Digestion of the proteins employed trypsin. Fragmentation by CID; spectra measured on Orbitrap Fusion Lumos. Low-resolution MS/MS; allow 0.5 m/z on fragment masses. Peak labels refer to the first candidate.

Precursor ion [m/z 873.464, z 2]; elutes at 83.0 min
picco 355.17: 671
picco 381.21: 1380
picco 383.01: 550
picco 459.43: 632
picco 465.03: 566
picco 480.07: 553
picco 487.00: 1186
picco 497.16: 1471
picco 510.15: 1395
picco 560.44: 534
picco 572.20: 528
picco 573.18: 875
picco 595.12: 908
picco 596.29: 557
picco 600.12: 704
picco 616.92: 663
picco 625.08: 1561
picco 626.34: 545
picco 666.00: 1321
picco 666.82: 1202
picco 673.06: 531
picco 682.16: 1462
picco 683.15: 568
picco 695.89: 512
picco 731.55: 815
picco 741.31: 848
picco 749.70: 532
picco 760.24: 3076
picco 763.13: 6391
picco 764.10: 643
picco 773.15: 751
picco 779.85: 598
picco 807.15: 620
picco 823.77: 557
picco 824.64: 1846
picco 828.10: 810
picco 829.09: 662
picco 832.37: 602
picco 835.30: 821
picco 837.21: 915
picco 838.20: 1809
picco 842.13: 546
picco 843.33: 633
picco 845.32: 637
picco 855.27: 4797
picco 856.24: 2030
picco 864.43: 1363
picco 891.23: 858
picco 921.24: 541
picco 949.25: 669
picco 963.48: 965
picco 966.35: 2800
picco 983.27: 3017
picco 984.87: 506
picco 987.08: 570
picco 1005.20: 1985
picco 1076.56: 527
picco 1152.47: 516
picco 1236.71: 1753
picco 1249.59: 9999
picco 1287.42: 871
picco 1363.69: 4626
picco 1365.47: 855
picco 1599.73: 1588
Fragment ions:
381.21 → y3
510.15 → y4
666.00 → y6
763.13 → y7
891.23 → y8
1005.20 → y9
1152.47 → y10
1249.59 → y11
625.08 → y11++
1363.69 → y12
682.16 → y12++
760.24 → y14++
383.01 → b4
497.16 → b5
741.31 → b7
855.27 → b8
983.27 → b9
1236.71 → b12
1365.47 → b13
1599.73 → b15
480.07 → b5-NH3
837.21 → b8-H2O
838.20 → b8-NH3
966.35 → b9-NH3
355.17 → a4
864.43 → parent-H2O++
764.10 → y7 isotope
856.24 → b8 isotope
Proposed peptide: LLGVNPFNQPGVEAYK (99%)
Chemical formula: C81H124N20O23
Calculated monoisotopic mass: 1744.9148 Da
Cleavages seen: 11 of 15
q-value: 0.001
Termini: one end was not made by the enzyme